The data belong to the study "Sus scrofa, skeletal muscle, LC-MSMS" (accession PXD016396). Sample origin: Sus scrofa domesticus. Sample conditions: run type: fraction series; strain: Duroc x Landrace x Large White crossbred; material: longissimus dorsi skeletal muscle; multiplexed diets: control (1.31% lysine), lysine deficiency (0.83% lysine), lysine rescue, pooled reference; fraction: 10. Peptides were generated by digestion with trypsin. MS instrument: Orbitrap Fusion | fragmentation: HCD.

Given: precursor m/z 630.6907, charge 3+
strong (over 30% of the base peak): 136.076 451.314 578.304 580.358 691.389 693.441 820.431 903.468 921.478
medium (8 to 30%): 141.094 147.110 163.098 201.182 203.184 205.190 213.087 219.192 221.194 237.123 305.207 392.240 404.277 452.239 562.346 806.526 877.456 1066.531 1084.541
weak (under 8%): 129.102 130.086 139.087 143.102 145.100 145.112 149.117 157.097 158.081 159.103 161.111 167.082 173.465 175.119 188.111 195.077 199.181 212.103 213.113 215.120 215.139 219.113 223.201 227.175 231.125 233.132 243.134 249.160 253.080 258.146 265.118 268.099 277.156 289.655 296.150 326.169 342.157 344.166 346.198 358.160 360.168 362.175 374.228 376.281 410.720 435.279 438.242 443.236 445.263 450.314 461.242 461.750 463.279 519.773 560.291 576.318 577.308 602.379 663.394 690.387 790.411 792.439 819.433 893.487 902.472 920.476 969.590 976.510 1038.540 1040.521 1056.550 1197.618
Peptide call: (+304.21)-SADIETYLLEK(+304.21)
How sure: confident
Formula: C71[13C]14H140N18[15N]2O27 | Mass error: -5.5 ppm | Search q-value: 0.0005 | Specificity: one end was not made by the enzyme | Order taken from the database: none
Peak identities: 136.076 imm Y; 199.181 int LL-CO; 215.139 int IE-CO; 227.175 int LL; 237.123 int TY-CO; 243.134 int IE; 265.118 int TY; 358.160 int DIE; 392.240 b1; 451.314 y1; 463.279 b2; 560.291 b3-H2O; 562.346 y2-H2O; 578.304 b3; 580.358 y2; 663.394 a4; 691.389 b4; 693.441 y3; 792.439 a5; 806.526 y4; 820.431 b5; 893.487 a6; 903.468 b6-H2O; 921.478 b6; 969.590 y5; 1056.550 a7; 1066.531 b7-H2O; 1084.541 b7; 1197.618 b8